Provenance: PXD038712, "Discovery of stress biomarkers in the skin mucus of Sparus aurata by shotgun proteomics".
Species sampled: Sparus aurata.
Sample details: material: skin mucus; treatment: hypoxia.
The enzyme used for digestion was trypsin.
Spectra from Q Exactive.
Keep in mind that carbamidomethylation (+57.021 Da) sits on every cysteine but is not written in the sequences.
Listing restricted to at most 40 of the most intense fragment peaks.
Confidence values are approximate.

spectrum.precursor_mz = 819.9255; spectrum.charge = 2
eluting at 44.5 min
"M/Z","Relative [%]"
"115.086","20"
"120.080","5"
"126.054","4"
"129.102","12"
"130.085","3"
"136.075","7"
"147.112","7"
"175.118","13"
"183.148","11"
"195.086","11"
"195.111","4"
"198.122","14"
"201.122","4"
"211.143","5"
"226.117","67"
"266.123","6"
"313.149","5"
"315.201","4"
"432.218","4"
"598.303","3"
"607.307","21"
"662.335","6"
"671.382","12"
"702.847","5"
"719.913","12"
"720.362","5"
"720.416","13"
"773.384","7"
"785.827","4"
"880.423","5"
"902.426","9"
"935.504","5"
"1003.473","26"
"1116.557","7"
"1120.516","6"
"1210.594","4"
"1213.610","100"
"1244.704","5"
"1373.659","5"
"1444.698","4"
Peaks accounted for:
mz,ion
175.12,y1 +R
432.22,y3 +QE
773.38,y6 +QNV
902.43,y7 +E
1003.47,y8 +T
1116.56,y9 +I
1213.61,y10 +P
607.31,y10++
201.12,b2 +IS
598.30,y10-H2O++
662.34,y11-H2O++
183.15,internal-PI-CO
198.12,internal-PQ-CO
211.14,internal-PI
226.12,internal-PQ
313.15,internal-SPQ
Proposed peptide: ISPQPITEQNVQER
P(correct): 0.99
Modifications: none
Formula: C69H115N21O25
Theoretical neutral mass: 1637.8373 Da
Matched intensity: 64%
Cleavages seen: 8 of 13
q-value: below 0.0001
Measured neutral mass: 1637.836 Da
Order not fixed by the main ion series: I1-S2, P3-Q4, Q9-V11, Q12-E13